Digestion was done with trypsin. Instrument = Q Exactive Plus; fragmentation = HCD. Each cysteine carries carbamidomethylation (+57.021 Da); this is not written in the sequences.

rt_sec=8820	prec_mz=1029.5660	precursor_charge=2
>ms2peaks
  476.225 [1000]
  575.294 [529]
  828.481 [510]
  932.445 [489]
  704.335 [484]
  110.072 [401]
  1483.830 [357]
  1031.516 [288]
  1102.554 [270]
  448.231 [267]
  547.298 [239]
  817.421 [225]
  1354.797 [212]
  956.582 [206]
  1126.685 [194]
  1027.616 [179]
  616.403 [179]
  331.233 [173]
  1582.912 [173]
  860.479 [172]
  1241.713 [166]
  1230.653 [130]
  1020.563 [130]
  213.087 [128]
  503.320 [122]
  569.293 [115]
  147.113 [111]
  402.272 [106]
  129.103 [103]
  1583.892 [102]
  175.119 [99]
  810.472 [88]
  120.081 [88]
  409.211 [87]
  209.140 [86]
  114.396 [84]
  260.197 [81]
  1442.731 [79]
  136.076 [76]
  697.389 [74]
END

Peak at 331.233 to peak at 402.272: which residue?
Gap 71.039: alanine (A), residue mass 71.037.

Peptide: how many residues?
19 residues long.

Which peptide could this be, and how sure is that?
[Gln->pyro-Glu]-QQVHVELDVAKPDLTAALK (confidence 0.99)

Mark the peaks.
110.07 Imm-H | 129.10 y1-18 | 147.11 y1 | 213.09 int(PD) | 260.20 y2 | 331.23 y3 | 402.27 y4 | 448.23 a4 | 476.23 b4 | 503.32 y5 | 547.30 a5 | 569.29 int(PDLTAA) | 575.29 b5 | 616.40 y6 | 704.34 b6 | 810.47 y8-18 | 817.42 b7 | 828.48 y8 | 860.48 y16^2+ | 932.45 b8 | 956.58 y9 | 1020.56 precursor-18^2+ | 1027.62 y10 | 1031.52 b9 | 1102.55 b10 | 1126.69 y11 | 1230.65 b11 | 1241.71 y12 | 1354.80 y13 | 1442.73 b13 | 1483.83 y14 | 1582.91 y15

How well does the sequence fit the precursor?
Referenced to the computed m/z of 1029.5651, the error is +0.8 ppm.

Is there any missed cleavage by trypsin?
None were missed.